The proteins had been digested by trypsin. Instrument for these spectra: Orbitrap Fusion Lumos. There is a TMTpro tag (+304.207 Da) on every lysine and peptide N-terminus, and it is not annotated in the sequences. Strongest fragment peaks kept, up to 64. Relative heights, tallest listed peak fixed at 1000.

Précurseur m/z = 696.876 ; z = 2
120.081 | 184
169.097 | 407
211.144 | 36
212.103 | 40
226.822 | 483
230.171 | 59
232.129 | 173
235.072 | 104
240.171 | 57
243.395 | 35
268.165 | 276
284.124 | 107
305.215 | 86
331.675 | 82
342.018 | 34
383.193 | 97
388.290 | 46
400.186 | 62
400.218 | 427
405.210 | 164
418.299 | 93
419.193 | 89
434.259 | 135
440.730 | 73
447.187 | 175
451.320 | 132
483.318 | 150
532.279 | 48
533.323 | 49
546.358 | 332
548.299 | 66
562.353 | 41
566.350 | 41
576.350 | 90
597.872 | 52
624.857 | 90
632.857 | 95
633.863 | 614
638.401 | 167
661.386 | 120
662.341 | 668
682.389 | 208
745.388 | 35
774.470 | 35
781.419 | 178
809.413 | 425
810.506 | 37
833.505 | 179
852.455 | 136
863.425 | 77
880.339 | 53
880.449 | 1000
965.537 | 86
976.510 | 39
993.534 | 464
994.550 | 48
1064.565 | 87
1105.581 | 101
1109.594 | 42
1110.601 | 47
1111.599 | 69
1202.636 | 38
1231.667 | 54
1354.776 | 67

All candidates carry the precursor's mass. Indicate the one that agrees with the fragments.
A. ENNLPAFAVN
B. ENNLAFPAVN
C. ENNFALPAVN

C (ENNFALPAVN). A count of matched b and y ions gives 4 for A, 6 for B and 8 for C.

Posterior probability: 99%
Fragment assignments: y2 (232.129), y4 (400.218), b1 (434.259), b2 (548.299), b3 (662.341), b4 (809.413), b5 (880.449), b6 (993.534), y4-NH3 (383.193), b5-NH3 (863.425), b6-NH3 (976.510), a4 (781.419), a5 (852.455), a6 (965.537), internal PAV (268.165), F immonium (120.081), tag ion (305.215)